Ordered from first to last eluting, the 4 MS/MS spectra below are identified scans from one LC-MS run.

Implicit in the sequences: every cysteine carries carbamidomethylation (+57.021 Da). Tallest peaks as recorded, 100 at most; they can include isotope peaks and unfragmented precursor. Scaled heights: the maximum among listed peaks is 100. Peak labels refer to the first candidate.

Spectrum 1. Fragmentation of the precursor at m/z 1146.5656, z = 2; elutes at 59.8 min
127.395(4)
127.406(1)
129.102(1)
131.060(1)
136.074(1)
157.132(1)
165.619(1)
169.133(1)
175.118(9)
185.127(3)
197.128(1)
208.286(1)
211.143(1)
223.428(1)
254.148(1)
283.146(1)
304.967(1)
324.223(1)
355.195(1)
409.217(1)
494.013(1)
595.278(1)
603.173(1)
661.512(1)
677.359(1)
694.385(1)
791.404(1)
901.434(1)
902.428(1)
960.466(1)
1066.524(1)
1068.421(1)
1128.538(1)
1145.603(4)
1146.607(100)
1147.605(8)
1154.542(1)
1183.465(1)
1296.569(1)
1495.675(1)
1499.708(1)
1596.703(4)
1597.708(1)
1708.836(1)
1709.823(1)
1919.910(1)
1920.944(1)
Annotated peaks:
- 136.074: imm(Y)
- 157.132: a2
- 175.118: y1
- 185.127: b2
- 211.143: internal-PI
- 254.148: b3-H2O
- 355.195: b4-H2O
- 409.217: y3
- 595.278: y5
- 960.466: y17(2+)
- 1183.465: y10
- 1296.569: y11
- 1495.675: y13
- 1596.703: y14
- 1597.708: y14+i
- 1919.910: y17
Ranked matches: {"AISTPIITAQLDKDDDADYAR": "strong, 90%"}
Share of listed intensity explained: 17%
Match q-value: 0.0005
Organism: Mus musculus
Observed mass: 2291.117 Da

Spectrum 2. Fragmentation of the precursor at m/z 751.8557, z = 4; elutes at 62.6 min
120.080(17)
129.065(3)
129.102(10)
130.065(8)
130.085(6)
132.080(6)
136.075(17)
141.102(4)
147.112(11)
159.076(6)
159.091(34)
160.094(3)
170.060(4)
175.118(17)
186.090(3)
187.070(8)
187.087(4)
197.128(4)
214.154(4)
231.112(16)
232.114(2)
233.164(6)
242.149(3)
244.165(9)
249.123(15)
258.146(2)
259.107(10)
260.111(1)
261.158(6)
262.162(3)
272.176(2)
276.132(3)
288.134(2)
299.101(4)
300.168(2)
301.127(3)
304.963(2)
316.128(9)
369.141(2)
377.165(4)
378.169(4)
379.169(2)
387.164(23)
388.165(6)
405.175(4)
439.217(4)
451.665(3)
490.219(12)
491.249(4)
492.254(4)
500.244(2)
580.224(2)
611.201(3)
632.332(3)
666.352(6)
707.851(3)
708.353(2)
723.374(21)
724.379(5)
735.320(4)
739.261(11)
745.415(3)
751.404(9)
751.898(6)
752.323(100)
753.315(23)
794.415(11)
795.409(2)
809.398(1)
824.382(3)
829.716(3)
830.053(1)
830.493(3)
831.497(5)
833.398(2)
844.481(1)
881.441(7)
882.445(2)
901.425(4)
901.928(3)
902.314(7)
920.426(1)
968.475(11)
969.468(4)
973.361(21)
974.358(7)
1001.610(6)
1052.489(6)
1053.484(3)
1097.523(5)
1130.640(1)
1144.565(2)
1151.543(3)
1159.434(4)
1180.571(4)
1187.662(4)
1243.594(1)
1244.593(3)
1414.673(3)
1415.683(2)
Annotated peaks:
- 120.080: imm(F)
- 129.102: y1-H2O
- 130.085: y1-NH3
- 136.075: imm(Y)
- 147.112: y1
- 159.091: imm(W)
- 160.094: imm(W)+i
- 249.123: a2
- 258.146: y2-H2O
- 259.107: b2-H2O
- 260.111: b2-H2O+i
- 387.164: b3-H2O
- 388.165: b3-H2O+i
- 405.175: b3
- 439.217: y3
- 500.244: b4-H2O
- 707.851: y11(2+)
- 708.353: y11(2+)+i
- 809.398: y6
- 824.382: y13-NH3(2+)
- 829.716: y19(3+)
- 830.053: y19(3+)+i
- 833.398: b6
- 901.425: y14(2+)
- 901.928: y14(2+)+i
- 920.426: y7-NH3
- 1052.489: y8
- 1053.484: y8+i
- 1180.571: y9
- 1414.673: y11
- 1415.683: y11+i
Ranked matches: {"EFQLWEEQLHSYPHKDQLQEYEK": "very strong, 99%"}
Share of listed intensity explained: 30%
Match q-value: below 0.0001
Organism: Mus musculus
Observed mass: 3003.394 Da

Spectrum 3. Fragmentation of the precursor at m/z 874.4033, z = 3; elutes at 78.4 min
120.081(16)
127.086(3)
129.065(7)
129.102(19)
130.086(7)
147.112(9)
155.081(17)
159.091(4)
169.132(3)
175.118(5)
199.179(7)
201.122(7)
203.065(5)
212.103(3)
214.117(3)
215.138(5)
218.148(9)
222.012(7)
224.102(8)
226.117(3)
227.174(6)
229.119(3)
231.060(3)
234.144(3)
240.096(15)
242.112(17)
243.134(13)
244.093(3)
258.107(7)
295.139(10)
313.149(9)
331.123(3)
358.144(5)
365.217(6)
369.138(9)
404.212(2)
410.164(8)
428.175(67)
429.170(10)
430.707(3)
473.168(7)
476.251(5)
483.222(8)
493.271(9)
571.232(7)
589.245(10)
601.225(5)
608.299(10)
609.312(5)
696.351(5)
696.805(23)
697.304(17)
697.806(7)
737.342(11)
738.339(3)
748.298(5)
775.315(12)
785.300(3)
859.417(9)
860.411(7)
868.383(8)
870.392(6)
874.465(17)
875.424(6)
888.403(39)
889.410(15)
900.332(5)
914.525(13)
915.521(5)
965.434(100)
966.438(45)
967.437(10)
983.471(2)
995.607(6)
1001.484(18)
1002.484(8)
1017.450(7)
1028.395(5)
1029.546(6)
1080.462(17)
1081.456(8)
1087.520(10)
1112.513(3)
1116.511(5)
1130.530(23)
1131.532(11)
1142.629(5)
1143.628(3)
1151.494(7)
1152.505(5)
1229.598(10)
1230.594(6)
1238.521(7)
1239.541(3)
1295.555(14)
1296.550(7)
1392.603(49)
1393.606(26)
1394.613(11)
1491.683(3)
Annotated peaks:
- 120.081: imm(F)
- 127.086: internal-PG-CO
- 129.102: y1-H2O
- 130.086: y1-NH3
- 147.112: y1
- 155.081: internal-PG
- 159.091: imm(W)
- 199.179: internal-LI-CO
- 201.122: y2-NH3
- 203.065: a2
- 215.138: internal-IE-CO
- 218.148: y2
- 224.102: internal-PGS-H2O
- 227.174: internal-LI
- 229.119: internal-EV
- 231.060: b2
- 242.112: internal-PGS
- 243.134: internal-IE
- 244.093: internal-DQ
- 313.149: internal-PGSA
- 331.123: internal-GSAD
- 358.144: internal-PME
- 365.217: y3
- 428.175: internal-PGSAD
- 473.168: internal-DPME
- 476.251: y4-NH3
- 483.222: y8(2+)
- 493.271: y4
- 571.232: b5-H2O
- 589.245: b5
- 601.225: internal-PMEDQ
- 608.299: y5
- 696.805: y13(2+)
- 697.304: y13(2+)+i
- 697.806: y13(2+)+2i
- 737.342: y6
- 738.339: y6+i
- 748.298: internal-PMEDQF
- 775.315: b6
- 860.411: a7
- 868.383: y7
- 870.392: b7-H2O
- 888.403: b7
- 889.410: b7+i
- 965.434: y8
- 966.438: y8+i
- 967.437: y8+2i
- 983.471: b8-H2O
- 1001.484: b8
- 1002.484: b8+i
- 1080.462: y9
- 1112.513: b9-H2O
- 1130.530: b9
- 1131.532: b9+i
- 1151.494: y10
- 1152.505: y10+i
- 1229.598: b10
- 1230.594: b10+i
- 1238.521: y11
- 1295.555: y12
- 1296.550: y12+i
- 1392.603: y13
- 1393.606: y13+i
- 1394.613: y13+2i
- 1491.683: y14
Ranked matches: {"DDTKEWLIEVPGSADPMEDQFAK": "very strong, 99%"}
Share of listed intensity explained: 79%
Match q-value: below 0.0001
Organism: Mus musculus
Observed mass: 2620.188 Da

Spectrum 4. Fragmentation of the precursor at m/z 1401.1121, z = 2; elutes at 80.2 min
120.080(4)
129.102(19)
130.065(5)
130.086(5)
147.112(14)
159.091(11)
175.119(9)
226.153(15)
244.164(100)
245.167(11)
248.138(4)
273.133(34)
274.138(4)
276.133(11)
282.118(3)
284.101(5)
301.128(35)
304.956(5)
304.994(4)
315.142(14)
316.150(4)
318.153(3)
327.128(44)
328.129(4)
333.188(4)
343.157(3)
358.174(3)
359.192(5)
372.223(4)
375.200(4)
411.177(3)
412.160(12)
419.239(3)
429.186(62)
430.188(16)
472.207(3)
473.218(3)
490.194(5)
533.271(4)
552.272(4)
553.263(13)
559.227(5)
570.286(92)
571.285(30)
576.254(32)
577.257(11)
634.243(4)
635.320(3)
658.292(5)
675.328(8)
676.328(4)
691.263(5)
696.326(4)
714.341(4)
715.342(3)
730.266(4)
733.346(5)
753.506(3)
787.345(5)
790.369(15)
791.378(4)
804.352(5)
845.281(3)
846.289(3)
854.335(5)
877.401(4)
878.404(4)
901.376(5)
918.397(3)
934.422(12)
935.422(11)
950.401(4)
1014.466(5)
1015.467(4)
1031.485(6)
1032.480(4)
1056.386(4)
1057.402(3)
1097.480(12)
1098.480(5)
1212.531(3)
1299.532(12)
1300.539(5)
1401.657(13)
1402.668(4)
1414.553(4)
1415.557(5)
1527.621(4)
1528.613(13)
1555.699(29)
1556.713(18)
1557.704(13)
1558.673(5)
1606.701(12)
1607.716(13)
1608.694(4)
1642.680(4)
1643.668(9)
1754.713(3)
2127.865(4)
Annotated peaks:
- 120.080: imm(F)
- 129.102: y1-H2O
- 130.086: y1-NH3
- 147.112: y1
- 159.091: imm(W)
- 226.153: y2-H2O
- 244.164: y2
- 245.167: y2+i
- 248.138: internal-QF-CO
- 273.133: a2
- 274.138: a2+i
- 276.133: internal-QF
- 284.101: b2-NH3
- 301.128: b2
- 315.142: internal-WQ
- 316.150: internal-LDS
- 327.128: internal-PND
- 328.129: internal-PND+i
- 343.157: internal-VEN
- 359.192: y3
- 375.200: internal-QFV
- 411.177: b3-H2O
- 412.160: b3-NH3
- 429.186: b3
- 430.188: b3+i
- 490.194: internal-YPND
- 552.272: y5-H2O
- 553.263: y5-NH3
- 559.227: b4-NH3
- 570.286: y5
- 571.285: y5+i
- 576.254: b4
- 577.257: b4+i
- 658.292: b5-NH3
- 675.328: b5
- 676.328: b5+i
- 733.346: y6
- 787.345: b6-NH3
- 790.369: y7
- 791.378: y7+i
- 804.352: b6
- 877.401: y8
- 878.404: y8+i
- 901.376: b7-NH3
- 918.397: b7
- 934.422: y9
- 935.422: y9+i
- 1014.466: b8-NH3
- 1015.467: b8-NH3+i
- 1031.485: b8
- 1032.480: b8+i
- 1097.480: y10
- 1098.480: y10+i
- 1299.532: y12
- 1300.539: y12+i
- 1414.553: y13
- 1415.557: y13+i
- 1642.680: y15
Ranked matches: {"NWQFVENLQDLDSDYGSGYPNDPK": "very strong, 99%"}
Share of listed intensity explained: 76%
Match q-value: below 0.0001
Organism: Mus musculus
Observed mass: 2800.210 Da

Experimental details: The sample derives from Mus musculus. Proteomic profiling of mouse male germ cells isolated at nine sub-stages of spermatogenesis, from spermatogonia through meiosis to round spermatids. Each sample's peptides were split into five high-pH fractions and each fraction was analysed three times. The sample: material: male germ cells; fraction: fraction 1. The digest was prepared with trypsin. How were the spectra acquired? On Q Exactive HF, using HCD.